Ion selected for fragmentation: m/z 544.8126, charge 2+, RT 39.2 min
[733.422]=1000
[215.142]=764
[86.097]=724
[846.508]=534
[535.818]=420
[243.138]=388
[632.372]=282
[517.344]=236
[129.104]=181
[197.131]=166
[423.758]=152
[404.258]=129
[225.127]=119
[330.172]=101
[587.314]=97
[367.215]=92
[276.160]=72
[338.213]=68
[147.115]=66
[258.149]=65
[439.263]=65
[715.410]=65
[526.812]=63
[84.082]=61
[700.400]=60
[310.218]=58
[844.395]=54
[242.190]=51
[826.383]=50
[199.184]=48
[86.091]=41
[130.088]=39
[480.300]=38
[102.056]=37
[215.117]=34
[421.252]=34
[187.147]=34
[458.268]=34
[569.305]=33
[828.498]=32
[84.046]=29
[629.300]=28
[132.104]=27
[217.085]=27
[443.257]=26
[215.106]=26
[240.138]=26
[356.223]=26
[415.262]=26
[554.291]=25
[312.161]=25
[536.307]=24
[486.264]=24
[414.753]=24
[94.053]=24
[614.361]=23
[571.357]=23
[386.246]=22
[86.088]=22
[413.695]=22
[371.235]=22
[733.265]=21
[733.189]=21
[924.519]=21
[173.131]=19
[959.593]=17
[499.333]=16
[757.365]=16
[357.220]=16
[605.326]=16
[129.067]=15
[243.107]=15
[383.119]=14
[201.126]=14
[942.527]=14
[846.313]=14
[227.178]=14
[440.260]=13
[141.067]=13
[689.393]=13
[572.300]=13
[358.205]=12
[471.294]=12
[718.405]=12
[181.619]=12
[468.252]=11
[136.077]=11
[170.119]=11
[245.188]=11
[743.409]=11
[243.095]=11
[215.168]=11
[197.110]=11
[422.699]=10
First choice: ELITDLKEK (confidence 99%)
Modifications: none | Elemental formula: C48H85N11O17 | Calculated monoisotopic mass: 1087.6125 Da | Precursor error: -1.7 ppm | Intensity explained: 83% | Bond coverage: 8 of 8 | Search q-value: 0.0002 | Order not shown by the fragments: none
Peak identities:
E-H2O immonium: 84.046
K-NH3 immonium: 84.082
L/I immonium: 86.097
a(1): 102.056
y(1)-H2O: 129.104
y(1)-NH3: 130.088
y(1): 147.115
int(LI-CO): 199.184
a(2): 215.142
int(TD): 217.085
b(2)-H2O: 225.127
int(LI): 227.178
int(LK): 242.190
b(2): 243.138
y(2)-H2O: 258.149
y(2): 276.160
int(ITD-H2O): 312.161
int(ITD): 330.172
b(3)-H2O: 338.213
b(3): 356.223
int(DLK): 357.220
y(6)-H2O^2+: 358.205
y(6)^2+: 367.215
int(LKE): 371.235
y(3)-H2O: 386.246
y(3): 404.258
y(7)-H2O^2+: 414.753
y(7)^2+: 423.758
b(4)-H2O: 439.263
int(LITD): 443.257
int(TDLK): 458.268
y(8)-H2O^2+: 471.294
y(8)^2+: 480.300
int(DLKE): 486.264
y(4)-H2O: 499.333
y(4): 517.344
p-H2O^2+: 535.818
p-NH3^2+: 536.307
b(5)-H2O: 554.291
b(5): 572.300
y(5)-H2O: 614.361
y(5): 632.372
y(6)-H2O: 715.410
y(6): 733.422
y(7)-H2O: 828.498
y(7): 846.508
b(8)-H2O: 924.519
b(8): 942.527
y(8): 959.593

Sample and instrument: The sample material stems from Arabidopsis thaliana. Protein digestion was performed with trypsin. Spectra were acquired by HCD fragmentation; the instrument was Orbitrap Fusion.